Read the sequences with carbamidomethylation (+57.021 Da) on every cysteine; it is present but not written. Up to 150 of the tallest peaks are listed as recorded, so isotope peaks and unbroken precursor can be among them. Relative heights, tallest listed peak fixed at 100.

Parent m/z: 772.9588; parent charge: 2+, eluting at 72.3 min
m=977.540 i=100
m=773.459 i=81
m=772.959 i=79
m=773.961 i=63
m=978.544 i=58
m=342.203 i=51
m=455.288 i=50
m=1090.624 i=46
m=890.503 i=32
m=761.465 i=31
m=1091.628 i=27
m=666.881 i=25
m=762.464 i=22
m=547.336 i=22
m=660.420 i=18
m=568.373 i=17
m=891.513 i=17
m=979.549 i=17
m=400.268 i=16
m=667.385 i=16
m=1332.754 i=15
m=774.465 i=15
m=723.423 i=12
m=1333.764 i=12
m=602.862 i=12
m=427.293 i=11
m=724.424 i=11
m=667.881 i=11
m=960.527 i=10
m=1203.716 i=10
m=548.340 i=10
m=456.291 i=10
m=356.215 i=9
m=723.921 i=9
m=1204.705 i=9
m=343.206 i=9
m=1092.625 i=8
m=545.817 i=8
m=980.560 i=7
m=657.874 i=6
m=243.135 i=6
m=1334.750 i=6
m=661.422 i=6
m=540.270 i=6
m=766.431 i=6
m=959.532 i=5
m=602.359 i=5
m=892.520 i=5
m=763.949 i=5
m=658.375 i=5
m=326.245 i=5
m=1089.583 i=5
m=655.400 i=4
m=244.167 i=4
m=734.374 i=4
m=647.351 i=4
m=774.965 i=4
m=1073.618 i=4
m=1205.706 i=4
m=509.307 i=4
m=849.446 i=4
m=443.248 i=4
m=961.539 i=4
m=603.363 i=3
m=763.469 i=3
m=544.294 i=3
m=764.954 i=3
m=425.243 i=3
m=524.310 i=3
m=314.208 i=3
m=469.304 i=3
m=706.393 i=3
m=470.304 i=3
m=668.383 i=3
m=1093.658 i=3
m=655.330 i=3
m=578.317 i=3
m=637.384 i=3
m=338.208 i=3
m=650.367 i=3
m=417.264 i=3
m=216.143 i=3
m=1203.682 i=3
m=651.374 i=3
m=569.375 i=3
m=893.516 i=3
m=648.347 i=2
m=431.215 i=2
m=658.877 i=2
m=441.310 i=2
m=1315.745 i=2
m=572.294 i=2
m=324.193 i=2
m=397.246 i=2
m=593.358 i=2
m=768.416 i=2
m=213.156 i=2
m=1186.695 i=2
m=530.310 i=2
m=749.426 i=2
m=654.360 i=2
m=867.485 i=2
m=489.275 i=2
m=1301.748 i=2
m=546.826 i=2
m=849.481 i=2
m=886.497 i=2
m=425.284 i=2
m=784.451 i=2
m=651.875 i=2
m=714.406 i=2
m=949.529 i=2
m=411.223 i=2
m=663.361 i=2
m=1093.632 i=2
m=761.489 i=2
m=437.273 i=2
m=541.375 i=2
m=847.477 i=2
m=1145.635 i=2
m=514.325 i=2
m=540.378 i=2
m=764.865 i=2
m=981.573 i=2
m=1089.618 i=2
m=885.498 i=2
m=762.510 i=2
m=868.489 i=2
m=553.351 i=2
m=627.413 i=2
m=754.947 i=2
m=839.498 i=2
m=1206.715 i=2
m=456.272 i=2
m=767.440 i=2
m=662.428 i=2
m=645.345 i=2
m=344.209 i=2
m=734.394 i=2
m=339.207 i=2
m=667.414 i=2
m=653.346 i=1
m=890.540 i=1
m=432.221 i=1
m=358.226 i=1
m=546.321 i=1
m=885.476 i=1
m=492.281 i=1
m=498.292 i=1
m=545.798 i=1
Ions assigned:
244.17 → y2
400.27 → y3
547.34 → y4
660.42 → y5
761.47 → y6
890.50 → y7
977.54 → y8
489.28 → y8^2+
1090.62 → y9
545.82 → y9^2+
1203.72 → y10
602.36 → y10^2+
1332.75 → y11
666.88 → y11^2+
723.42 → y12^2+
213.16 → b2
342.20 → b3
455.29 → b4
568.37 → b5
655.40 → b6
784.45 → b7
885.50 → b8
1145.64 → b10
1301.75 → b11
530.31 → y4-NH3
959.53 → y8-H2O
960.53 → y8-NH3
1186.70 → y10-NH3
593.36 → y10-H2O^2+
1315.75 → y11-NH3
657.87 → y11-H2O^2+
324.19 → b3-H2O
437.27 → b4-H2O
637.38 → b6-H2O
766.43 → b7-H2O
867.49 → b8-H2O
314.21 → a3
427.29 → a4
540.38 → a5
627.41 → a6
763.95 → p-H2O^2+
772.96 → p^2+
243.14 → int. IE
417.26 → int. IFR
431.22 → int. LSET
443.25 → int. ELLS
469.30 → int. IELL
343.21 → b3 13C
344.21 → b3 13C2
432.22 → int. LSET 13C
456.29 → b4 13C
546.32 → y9^2+ 13C
548.34 → y4 13C
569.38 → b5 13C
658.38 → y11-H2O^2+ 13C
658.88 → y11-H2O^2+ 13C2
661.42 → y5 13C
662.43 → y5 13C2
667.39 → y11^2+ 13C
667.88 → y11^2+ 13C2
668.38 → y11^2+ 13C3
723.92 → y12^2+ 13C
724.42 → y12^2+ 13C2
762.46 → y6 13C
763.47 → y6 13C2
767.44 → b7-H2O 13C
773.46 → p^2+ 13C
773.96 → p^2+ 13C2
774.47 → p^2+ 13C3
868.49 → b8-H2O 13C
891.51 → y7 13C
892.52 → y7 13C2
893.52 → y7 13C3
961.54 → y8-NH3 13C
978.54 → y8 13C
979.55 → y8 13C2
980.56 → y8 13C3
1091.63 → y9 13C
1092.63 → y9 13C2
1093.63 → y9 13C3
1333.76 → y11 13C
Assignment: VIELLSETIFRPK
Assignment confidence: firm, 99%
Molecular formula: C72H121N17O20; Precursor mass error: +3.7 ppm; Bonds covered: 11 of 12; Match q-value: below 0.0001; Measured neutral mass: 1543.903 Da; Order taken from the database: P12-K13

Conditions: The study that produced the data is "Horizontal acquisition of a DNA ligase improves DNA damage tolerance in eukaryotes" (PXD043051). Derived from Adineta vaga. Recorded for this sample: material: whole animal soluble protein extract. Digest: trypsin. Acquisition instrument: timsTOF Pro.